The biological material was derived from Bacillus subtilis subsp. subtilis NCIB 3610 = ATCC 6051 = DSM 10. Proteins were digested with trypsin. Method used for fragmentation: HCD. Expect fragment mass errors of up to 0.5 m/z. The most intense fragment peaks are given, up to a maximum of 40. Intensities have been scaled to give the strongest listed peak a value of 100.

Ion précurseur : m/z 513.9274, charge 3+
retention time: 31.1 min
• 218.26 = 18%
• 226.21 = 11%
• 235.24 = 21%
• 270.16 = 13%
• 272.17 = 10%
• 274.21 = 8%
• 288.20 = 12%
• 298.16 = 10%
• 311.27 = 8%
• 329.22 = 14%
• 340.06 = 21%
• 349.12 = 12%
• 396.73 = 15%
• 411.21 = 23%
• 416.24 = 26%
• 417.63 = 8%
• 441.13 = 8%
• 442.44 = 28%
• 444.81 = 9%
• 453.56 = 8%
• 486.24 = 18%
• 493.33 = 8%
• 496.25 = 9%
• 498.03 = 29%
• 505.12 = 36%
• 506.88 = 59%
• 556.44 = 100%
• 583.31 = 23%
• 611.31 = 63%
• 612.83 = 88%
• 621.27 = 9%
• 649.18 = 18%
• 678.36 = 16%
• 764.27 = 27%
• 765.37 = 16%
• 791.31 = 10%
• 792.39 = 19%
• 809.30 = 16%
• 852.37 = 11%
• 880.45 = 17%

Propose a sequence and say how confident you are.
{"ENNYNLNGPIHVR": "99%"}

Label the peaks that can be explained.
274.21 (y2), 411.21 (y3), 621.27 (y5), 311.27 (y5²⁺), 678.36 (y6), 792.39 (y7), 396.73 (y7²⁺), 453.56 (y8²⁺), 649.18 (y11²⁺), 556.44 (b10-H2O²⁺), 493.33 (a4), 340.06 (b3-H2O or y6²⁺)

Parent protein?
Chitosanase (csn, O07921), residues 255 to 267.

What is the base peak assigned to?
The m/z 556.44 peak is b10-H2O²⁺, meaning the first 10 residues (ENNYNLNGPI), charge 2+ after loss of water.